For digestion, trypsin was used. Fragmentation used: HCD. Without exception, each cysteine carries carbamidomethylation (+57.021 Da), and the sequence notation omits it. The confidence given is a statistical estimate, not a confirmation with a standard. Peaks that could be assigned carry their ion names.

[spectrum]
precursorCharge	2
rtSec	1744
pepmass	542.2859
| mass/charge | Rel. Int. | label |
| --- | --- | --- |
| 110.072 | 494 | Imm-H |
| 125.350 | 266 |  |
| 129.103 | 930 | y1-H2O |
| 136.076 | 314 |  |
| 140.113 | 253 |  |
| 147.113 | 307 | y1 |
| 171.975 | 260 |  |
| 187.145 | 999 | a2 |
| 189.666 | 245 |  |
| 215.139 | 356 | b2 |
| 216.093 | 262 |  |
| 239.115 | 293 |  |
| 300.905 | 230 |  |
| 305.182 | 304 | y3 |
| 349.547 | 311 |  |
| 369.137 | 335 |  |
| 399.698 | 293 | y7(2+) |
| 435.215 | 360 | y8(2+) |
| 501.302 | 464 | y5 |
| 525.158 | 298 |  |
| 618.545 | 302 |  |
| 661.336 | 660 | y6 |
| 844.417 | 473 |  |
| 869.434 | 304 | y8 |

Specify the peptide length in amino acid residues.
Its length is 10 residues.

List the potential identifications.
TLAHCPVTGK
Certainty: 99%
Close rivals: none